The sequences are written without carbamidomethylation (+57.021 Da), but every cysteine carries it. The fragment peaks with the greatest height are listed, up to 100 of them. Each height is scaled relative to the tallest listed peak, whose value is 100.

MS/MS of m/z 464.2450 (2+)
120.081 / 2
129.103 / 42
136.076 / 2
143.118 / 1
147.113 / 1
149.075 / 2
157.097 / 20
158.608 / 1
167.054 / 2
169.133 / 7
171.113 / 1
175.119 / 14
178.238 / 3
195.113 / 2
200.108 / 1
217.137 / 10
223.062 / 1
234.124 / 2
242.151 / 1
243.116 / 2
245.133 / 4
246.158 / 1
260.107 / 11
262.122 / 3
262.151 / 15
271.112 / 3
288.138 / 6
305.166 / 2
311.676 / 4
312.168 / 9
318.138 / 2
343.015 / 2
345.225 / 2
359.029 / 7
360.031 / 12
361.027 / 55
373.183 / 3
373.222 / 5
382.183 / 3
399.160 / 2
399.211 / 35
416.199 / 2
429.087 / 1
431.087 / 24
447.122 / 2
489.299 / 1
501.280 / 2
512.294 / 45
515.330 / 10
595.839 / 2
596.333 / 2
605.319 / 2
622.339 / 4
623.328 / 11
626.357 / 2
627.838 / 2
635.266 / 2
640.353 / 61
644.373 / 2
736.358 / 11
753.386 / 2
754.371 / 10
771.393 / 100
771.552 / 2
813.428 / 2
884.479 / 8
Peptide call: (carb)-IMQIHSR (85%)
Elemental formula: C38H66N14O11S | Calculated mass: 926.4756 Da | Share of listed intensity explained: 64% | Bond coverage: 6 of 6 | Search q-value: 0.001 | Precursor neutral mass: 926.475 Da | Stretches of unproven order: none
What each peak is:
129.103 a1
157.097 b1
175.119 y1
242.151 internal QI
260.107 internal MQ
262.151 y2
288.138 b2
311.676 y5-H2O²⁺
312.168 y5-NH3²⁺
382.183 y3-NH3
399.211 y3
416.199 b3
512.294 y4
622.339 y5-H2O
623.328 y5-NH3
640.353 y5
754.371 y6-NH3
771.393 y6

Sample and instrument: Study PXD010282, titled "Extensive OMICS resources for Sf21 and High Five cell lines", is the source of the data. The study's record names Spodoptera frugiperda and Trichoplusia ni. Experimental condition: strain: High Five; material: cells; extract: tryptic peptides, high pH reversed-phase prefractionated; method: MaxQuant Andromeda peak list, HCD FTMS. The digestion used trypsin. Multiply charged fragments may be listed at their singly charged m/z, since the data were charge-deconvoluted.